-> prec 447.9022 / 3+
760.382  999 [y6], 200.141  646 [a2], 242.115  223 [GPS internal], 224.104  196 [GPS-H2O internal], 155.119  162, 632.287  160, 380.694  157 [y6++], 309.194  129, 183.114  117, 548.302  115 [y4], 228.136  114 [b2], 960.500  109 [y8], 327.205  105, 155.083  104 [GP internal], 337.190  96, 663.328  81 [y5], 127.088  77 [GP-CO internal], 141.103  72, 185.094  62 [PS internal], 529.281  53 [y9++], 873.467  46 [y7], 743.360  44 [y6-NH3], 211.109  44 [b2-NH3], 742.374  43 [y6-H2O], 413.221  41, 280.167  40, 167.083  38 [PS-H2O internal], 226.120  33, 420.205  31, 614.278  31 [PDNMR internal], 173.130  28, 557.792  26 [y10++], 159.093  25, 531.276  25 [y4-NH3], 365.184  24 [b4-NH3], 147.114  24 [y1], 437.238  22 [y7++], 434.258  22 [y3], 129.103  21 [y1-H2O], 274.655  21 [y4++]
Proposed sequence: NIGPSIPDNMRK
Est. probability: 99%
Mods: none
Theoretical neutral mass: 1340.6871 Da
Precursor mass error: -1.7 ppm
Intensity explained: 76%
Taxon: Trichoplusia ni
Precursor neutral mass: 1340.685 Da

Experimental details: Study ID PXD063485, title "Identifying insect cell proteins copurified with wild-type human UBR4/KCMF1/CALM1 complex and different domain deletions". The sample material stems from Trichoplusia ni. Human UBR4/KCMF1/CALM1 E4 ubiquitin ligase complexes (wild type and deletions of the KCMF1 ZZ-DZB domain, the UBR4 BS2 domain or the UBR4 UBL domain) were purified from insect cells. LC-MS identified insect proteins that copurify with the complexes, looking for proteins lost on domain deletion. Digests with three proteases were used to map the native N-termini of the copurified proteins. Each run is a combined search result covering several complex variants. Complexes overexpressed in High Five cells, purified by HisTrap and size-exclusion chromatography; in-solution urea denaturation, DTT/IAA, digestion with trypsin, LysC or AspN (semi-specific N-terminal search); Orbitrap Exploris 480. Sample conditions: strain: High Five cells; material: purified recombinant human UBR4/KCMF1/CALM1 complex with copurified insect proteins; extract: HisTrap affinity and size-exclusion purification. Digestion enzyme: trypsin. The instrument was Orbitrap Exploris 480, and the fragmentation method was HCD.